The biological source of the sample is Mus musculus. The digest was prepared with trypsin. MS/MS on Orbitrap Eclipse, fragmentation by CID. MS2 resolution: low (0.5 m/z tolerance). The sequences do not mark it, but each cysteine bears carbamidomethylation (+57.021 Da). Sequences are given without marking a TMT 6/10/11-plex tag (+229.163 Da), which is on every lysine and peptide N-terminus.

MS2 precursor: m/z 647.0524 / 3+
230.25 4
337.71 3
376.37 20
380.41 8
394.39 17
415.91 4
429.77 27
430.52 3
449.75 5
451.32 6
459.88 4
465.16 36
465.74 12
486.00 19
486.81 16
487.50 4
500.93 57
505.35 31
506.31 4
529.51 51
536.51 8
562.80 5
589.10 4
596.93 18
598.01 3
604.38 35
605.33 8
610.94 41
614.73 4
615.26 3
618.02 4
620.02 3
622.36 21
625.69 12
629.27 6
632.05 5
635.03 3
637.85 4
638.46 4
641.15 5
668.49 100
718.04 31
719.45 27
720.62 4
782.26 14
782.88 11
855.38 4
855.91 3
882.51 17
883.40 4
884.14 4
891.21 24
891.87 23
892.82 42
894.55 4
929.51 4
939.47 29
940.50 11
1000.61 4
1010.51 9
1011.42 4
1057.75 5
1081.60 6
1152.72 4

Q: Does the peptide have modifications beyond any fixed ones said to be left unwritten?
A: No modification to report.

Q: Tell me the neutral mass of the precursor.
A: Evaluating 3 × (m/z − 1.00728) gives 1938.135 Da.

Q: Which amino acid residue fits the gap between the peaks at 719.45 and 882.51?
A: The two peaks differ by 163.06; this matches tyrosine (Y), residue mass 163.06.

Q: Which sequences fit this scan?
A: KSLAAAGYDVEK [0.99]

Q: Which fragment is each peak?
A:
376.37: y1+
505.35: y2+
604.38: y3+
719.45: y4+
882.51: y5+
939.47: y6+
1010.51: y7+
1081.60: y8+
1152.72: y9+
394.39: b3++
429.77: b4++
929.51: b5+
465.16: b5++
1000.61: b6+
500.93: b6++
1057.75: b7+
529.51: b7++
610.94: b8++
668.49: b9++
718.04: b10++
782.26: b11++
506.31: y2+ isotope
605.33: y3+ isotope
720.62: y4+ isotope
883.40: y5+ isotope
940.50: y6+ isotope
1011.42: y7+ isotope

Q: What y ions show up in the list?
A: y1, y2, y3, y4, y5, y6, y7, y8 and y9.